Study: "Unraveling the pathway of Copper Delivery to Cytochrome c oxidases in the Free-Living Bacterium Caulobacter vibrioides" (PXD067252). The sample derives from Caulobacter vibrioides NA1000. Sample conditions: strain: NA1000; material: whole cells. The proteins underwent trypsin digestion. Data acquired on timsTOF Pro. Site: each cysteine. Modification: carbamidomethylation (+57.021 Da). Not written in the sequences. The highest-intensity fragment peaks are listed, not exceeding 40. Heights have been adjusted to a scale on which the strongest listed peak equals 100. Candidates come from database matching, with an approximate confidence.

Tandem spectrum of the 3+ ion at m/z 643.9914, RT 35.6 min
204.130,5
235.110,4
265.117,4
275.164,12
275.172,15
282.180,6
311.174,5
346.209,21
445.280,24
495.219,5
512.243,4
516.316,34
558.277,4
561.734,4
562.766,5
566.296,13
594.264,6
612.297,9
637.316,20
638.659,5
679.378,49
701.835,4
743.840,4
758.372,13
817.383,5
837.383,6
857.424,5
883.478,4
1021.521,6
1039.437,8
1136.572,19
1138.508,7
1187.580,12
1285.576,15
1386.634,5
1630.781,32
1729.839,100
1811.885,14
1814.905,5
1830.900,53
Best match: VTVDLEHNDN[Deamidated]IYAVAAGK [50%]; VTVDLEHN[Deamidated]DNIYAVAAGK [45%]
The fragments leave the site open.
Protein match: Beta-barrel porin type 2 (CCNA_00162, A0A0H3C3X1); Residues: 62-79; Protein's organism: Caulobacter vibrioides; Measured neutral mass: 1928.952 Da
Peak assignments under the best match: [(1729.839, "y_16"), (1830.900, "y_17"), (679.378, "y_7"), (516.316, "y_6"), (1630.781, "y_15"), (445.280, "y_5"), (346.209, "y_4"), (637.316, "y_12++"), (1136.572, "y_11"), (275.172, "y_3"), (758.372, "y_14++"), (1138.508, "b_10"), (282.180, "b_3-H2O"), (495.219, "int DLEH"), (204.130, "y_2"), (235.110, "int YA"), (512.243, "b_9++"), (701.835, "y_13++")]